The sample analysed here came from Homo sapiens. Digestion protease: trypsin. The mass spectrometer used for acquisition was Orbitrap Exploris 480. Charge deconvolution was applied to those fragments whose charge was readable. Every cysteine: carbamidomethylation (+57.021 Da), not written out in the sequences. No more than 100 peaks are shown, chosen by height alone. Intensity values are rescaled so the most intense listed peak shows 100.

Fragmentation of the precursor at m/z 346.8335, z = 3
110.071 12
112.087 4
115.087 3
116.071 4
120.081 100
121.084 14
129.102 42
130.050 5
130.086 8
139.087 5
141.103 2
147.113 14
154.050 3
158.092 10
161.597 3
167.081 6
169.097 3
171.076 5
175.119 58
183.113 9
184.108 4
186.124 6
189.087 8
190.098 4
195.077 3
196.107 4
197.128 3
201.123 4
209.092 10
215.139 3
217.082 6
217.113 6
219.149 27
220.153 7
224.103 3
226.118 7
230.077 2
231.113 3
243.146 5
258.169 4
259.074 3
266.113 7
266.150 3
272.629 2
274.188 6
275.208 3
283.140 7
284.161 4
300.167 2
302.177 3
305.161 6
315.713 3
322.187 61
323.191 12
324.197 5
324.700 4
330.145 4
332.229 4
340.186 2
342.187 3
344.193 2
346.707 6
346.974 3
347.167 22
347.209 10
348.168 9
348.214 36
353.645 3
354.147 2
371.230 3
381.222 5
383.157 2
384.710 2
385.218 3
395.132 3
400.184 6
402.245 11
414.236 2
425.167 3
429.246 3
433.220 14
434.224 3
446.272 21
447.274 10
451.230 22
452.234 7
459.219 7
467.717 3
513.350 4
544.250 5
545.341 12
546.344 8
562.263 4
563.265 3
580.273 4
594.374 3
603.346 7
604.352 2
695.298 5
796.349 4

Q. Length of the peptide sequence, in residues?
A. It contains 8 residues.

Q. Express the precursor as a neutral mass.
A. 1037.479 Da; that is (m/z − 1.00728) times 3.

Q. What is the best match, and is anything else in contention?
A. NKTN(deam)EEFR (99%)

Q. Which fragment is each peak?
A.
120.081,immonium F
322.187,y2
175.119,y1
451.230,y3
121.084,immonium F M+1
433.220,y3-H2O
323.191,y2 M+1
158.092,y1-NH3
189.087,internal-TN(deam)-CO
452.234,y3 M+1
459.219,b4
226.118,y3^2+
217.082,internal-TN(deam)
217.113,y3-H2O^2+
305.161,y2-NH3
695.298,y5
324.197,y2 M+2
243.146,b2
112.087,immonium R-NH3
580.273,y4
562.263,y4-H2O
796.349,y6
434.224,y3-H2O M+1
161.597,y2^2+
344.193,b3

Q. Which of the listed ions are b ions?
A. b2, b3 and b4.

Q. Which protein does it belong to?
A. Serine-protein kinase ATM (ATM, Q13315), residues 765 to 772.

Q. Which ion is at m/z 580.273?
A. mz=580.273; ion=y4; description=the last 4 residues (EEFR), charge 1+

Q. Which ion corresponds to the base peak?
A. m/z 120.081 corresponds to immonium F, i.e. the immonium ion of phenylalanine.